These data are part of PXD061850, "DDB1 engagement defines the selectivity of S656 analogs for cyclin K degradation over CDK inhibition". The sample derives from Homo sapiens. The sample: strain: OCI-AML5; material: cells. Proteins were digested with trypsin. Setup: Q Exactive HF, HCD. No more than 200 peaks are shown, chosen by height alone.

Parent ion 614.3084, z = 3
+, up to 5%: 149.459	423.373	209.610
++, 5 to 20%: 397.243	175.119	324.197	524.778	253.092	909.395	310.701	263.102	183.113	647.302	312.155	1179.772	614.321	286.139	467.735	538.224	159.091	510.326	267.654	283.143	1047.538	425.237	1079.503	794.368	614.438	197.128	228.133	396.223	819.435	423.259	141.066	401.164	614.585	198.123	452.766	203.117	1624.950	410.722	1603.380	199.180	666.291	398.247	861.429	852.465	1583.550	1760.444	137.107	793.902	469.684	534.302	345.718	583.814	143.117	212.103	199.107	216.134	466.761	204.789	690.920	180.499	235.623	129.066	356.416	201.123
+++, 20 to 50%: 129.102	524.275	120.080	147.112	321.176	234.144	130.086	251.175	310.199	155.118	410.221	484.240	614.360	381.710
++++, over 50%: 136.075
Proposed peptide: (+26.02)-IKEIHDGLDFYYSSK
Confidence: 90%
Next best: none close
Modified residues: an acetaldehyde adduct on the N-terminus; Explained intensity: 61%; Backbone bonds with an ion: 12 of 14; Protein match: 60S ribosomal export protein NMD3 (NMD3, Q96D46); Protein positions: 188-202; Neutral mass: 1839.903 Da; Stretches of unproven order: I1-E3
Annotated peaks: 136.075 -> Y immonium | 129.102 -> y1-H2O | 524.275 -> b9^2 | 120.080 -> F immonium | 147.112 -> y1 | 321.176 -> y3 | 234.144 -> y2 | 130.086 -> y1-NH3 | 251.175 -> b2-NH3 | 410.221 -> b7^2 | 484.240 -> y4 | 381.710 -> b6^2 | 397.243 -> b3 | 324.197 -> b5^2 | 524.778 -> b9^2 iso1 | 253.092 -> internal-HD | 909.395 -> y7 | 263.102 -> internal-DF | 647.302 -> y5 | 286.139 -> internal-DGL | 510.326 -> b4 | 1047.538 -> b9 | 1079.503 -> y9 | 794.368 -> y6 | 819.435 -> b7 | 401.164 -> internal-DGLD | 410.722 -> b7^2 iso1 | 666.291 -> y11^2 | 398.247 -> b3 iso1 | 216.134 -> y2-H2O | 466.761 -> b8^2